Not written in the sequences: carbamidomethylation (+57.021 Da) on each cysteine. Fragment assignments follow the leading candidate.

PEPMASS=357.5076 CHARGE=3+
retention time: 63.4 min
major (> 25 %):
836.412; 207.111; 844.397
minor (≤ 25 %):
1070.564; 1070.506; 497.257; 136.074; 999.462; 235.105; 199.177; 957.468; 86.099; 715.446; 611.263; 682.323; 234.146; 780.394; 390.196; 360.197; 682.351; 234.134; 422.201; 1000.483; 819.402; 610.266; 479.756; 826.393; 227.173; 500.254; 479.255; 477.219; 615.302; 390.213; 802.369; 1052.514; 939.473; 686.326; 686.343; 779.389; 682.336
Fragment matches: y3 +GQR 360.197, y4 +H 497.257, y6 +GQ 682.336, y7 +P 779.389, y7^2 390.196, y8 +G 836.412, y9 +Y 999.462, b2 +AY 235.105, a2 207.111, prec 1070.506, int PGQHG 477.219, Imm-Y 136.074
Rank 1: AYGPGQHGQR, probability 0.99
Formula: C45H67N17O14; Monoisotopic mass: 1069.5053 Da; Mass error: -4.1 ppm; Explained intensity: 56%; Order not shown by the fragments: G5-Q6, G8-R10

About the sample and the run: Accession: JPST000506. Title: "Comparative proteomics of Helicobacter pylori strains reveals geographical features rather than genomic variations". Sample conditions: organism: Helicobacter pylori. Digest: trypsin.